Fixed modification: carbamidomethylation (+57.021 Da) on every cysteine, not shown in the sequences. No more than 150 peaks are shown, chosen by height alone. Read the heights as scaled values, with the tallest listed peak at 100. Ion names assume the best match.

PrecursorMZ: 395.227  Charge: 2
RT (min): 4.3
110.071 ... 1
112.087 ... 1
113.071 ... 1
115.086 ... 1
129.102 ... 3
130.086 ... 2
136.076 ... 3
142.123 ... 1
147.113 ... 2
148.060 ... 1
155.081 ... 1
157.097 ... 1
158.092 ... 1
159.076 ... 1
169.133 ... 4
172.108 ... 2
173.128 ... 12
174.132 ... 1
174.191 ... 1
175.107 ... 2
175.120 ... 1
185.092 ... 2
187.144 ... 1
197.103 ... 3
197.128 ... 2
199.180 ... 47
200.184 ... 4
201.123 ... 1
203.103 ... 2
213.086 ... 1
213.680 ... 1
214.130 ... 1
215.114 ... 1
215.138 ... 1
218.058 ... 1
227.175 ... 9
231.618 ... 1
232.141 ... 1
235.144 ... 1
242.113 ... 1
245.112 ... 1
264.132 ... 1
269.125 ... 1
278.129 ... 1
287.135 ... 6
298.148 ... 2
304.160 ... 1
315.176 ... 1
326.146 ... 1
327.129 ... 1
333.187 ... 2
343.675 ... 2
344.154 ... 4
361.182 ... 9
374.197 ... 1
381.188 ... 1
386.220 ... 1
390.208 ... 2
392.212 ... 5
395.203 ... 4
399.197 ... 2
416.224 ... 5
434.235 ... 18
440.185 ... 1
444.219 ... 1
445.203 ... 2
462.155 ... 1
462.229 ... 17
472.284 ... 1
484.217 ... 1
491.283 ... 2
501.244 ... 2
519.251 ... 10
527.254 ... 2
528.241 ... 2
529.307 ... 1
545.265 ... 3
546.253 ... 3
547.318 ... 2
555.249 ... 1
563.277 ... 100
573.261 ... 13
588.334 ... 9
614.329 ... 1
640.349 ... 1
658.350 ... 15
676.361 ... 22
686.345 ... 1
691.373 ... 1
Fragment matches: 112.087 = imm R-NH3 | 148.060 = y1 | 159.076 = internal-TG | 175.107 = internal-TT-CO | 185.092 = internal-TT-H2O | 187.144 = internal-LT-CO | 197.128 = internal-LT-H2O | 199.180 = a2 | 200.184 = a2 isotope | 203.103 = internal-TT | 214.130 = internal-GR | 215.138 = internal-LT | 227.175 = b2 | 231.618 = y4++ | 287.135 = y2-NH3 | 304.160 = y2 | 315.176 = internal-TGR | 344.154 = y3-NH3 | 361.182 = y3 | 386.220 = prec-H2O++ | 416.224 = internal-TTGR | 444.219 = y4-H2O | 445.203 = y4-NH3 | 462.229 = y4 | 545.265 = y5-H2O | 546.253 = y5-NH3 | 563.277 = y5 | 658.350 = y6-H2O | 676.361 = y6
Leading candidate: LLTTGRE
Certainty: probable
Chemical formula: C33H60N10O12 | Monoisotopic mass: 788.4392 Da | Bond coverage: 6 of 6 | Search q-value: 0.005 | Neutral mass: 788.439 Da | Stretches of unproven order: none

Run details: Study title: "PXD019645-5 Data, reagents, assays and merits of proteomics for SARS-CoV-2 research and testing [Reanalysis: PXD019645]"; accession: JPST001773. Deep-scale proteomes of cell line models used in SARS-CoV-2 research (Calu-3, Caco-2, ACE2-transfected A549, Vero E6) and proteome changes upon viral infection of Vero E6 cells, reanalysed here. Cell lysate digested and fractionated offline (about 48 fractions); fractions analysed by LC-MS/MS on an Orbitrap Fusion Lumos, processed with MaxQuant. Protease: trypsin. Spectra from Orbitrap Fusion Lumos.